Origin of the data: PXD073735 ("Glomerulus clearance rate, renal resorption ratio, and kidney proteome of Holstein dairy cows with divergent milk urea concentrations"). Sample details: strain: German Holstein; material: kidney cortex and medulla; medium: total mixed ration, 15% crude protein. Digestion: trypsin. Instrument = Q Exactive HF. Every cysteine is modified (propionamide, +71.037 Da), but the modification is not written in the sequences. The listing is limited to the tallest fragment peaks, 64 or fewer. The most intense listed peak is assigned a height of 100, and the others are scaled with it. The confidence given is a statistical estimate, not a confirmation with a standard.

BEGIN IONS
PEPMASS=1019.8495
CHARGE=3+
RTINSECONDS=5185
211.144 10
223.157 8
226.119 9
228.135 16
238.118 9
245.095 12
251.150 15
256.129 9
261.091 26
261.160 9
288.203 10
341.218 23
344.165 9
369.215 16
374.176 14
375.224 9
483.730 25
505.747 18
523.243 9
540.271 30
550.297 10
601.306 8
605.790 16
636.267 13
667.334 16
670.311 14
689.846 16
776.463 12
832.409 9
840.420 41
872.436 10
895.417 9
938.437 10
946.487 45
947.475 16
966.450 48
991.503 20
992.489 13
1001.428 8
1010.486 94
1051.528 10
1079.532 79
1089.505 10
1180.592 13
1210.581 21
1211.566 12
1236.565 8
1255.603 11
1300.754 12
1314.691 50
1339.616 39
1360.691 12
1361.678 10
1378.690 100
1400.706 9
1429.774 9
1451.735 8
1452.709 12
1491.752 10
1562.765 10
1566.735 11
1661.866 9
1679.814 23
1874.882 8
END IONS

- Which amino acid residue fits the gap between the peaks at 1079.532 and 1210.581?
  Observed difference: 131.049. Matching residue: methionine (M). Residue mass: 131.040.

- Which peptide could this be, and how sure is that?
  HLEGLSEEAIMELNLPTGIPM(+15.99)VYELDK - 90%

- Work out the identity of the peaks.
  y3 375.224, y5 667.334, y8 1010.486, y8²⁺ 505.747, y10 1180.592, y12 1378.690, y12²⁺ 689.846, b2 251.150, b5 550.297, b8 895.417, b9 966.450, b9²⁺ 483.730, b10 1079.532, b10²⁺ 540.271, b11 1210.581, b11²⁺ 605.790, b12 1339.616, b12²⁺ 670.311, b13 1452.709, b14 1566.735, b15 1679.814, b15²⁺ 840.420, y8-CH4SO 946.487, y8-H2O 992.489, y12-CH4SO 1314.691, y12-H2O 1360.691, y12-NH3 1361.678, y26-H2O²⁺ 1451.735, a2 223.157, int(LP) 211.144, int(LN) 228.135, int(PTG-H2O) 238.118, int(PM(+15.99)) 245.095, int(PTG) 256.129, int(ME) 261.091, int(LNL) 341.218, int(PM(+15.99)V) 344.165, int(LPTG) 369.215, int(IME) 374.176, int(PM(+15.99)VYE) 636.267

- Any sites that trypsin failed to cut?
  The peptide contains none.